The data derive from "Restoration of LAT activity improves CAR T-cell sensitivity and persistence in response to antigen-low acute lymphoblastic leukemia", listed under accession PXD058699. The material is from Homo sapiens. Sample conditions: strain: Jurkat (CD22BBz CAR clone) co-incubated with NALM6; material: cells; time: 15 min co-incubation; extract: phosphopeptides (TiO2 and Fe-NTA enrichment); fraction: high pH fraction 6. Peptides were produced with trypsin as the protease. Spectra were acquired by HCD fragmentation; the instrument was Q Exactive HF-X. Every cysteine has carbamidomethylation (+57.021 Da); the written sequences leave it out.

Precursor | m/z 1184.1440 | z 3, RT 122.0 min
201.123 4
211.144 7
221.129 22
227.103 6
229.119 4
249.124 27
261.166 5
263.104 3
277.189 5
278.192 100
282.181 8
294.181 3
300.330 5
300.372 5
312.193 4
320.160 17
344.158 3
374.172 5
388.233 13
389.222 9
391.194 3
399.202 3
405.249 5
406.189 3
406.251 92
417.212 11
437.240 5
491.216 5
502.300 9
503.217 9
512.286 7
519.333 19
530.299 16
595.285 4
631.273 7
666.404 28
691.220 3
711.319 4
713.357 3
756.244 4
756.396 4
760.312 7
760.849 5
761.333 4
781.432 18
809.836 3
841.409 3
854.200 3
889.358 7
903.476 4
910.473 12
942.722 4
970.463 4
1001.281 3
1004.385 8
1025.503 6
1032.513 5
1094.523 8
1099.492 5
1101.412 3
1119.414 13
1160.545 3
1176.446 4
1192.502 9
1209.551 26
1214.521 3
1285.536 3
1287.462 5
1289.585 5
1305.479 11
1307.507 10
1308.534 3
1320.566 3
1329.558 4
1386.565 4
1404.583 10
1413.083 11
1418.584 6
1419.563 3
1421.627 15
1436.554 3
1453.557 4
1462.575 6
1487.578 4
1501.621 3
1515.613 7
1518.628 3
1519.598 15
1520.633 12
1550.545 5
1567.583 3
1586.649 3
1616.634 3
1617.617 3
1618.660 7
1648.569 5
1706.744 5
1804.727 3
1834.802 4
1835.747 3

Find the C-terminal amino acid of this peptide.
Arginine (R)

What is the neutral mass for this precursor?
Using (m/z − 1.00728) × 3, the mass is 3549.410 Da.

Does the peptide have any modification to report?
Yes. Present: phosphorylation on T18, phosphorylation on S21 and a heavy SILAC label on R29.

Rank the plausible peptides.
TFAPLPEFEQEEDDGEVT[+79.9663]EDS[+79.9663]DEDFIQPR[+6.0201] 0.99

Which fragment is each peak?
  201.12 internal EV-CO
  211.14 internal PL
  221.13 a2
  227.10 internal PE
  229.12 internal EV
  249.12 b2
  261.17 y2-NH3
  263.10 internal DF
  278.19 y2
  282.18 internal APL
  320.16 b3
  374.17 internal PEF
  389.22 y3-NH3
  399.20 b4-H2O
  406.25 y3
  417.21 b4
  437.24 internal PLPE
  502.30 y4-NH3
  503.22 internal PEFE
  512.29 b5-H2O
  519.33 y4
  530.30 b5
  631.27 internal PEFEQ
  666.40 y5
  713.36 internal PLPEFE
  756.40 b7
  760.31 y12-H3PO4^2+
  781.43 y6
  809.84 y13-H3PO4^2+
  903.48 b8
  910.47 y7
  1025.50 y8
  1032.51 b9
  1094.52 y9-H3PO4
  1160.55 b10
  1192.50 y9
  1209.55 y10-H3PO4
  1289.59 b11
  1307.51 y10
  1418.58 y11-H2O
  1419.56 y11-NH3
  1436.55 y11
  1453.56 y23-H2O^2+
  1518.63 y25-H3PO4^2+
  1519.60 y12-H3PO4
  1567.58 y25^2+
  1618.66 y13-H3PO4
  1804.73 y15-H3PO4
  1834.80 b16

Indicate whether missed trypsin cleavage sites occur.
It has none.

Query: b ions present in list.
b2, b3, b4, b5, b7, b8, b9, b10, b11 and b16.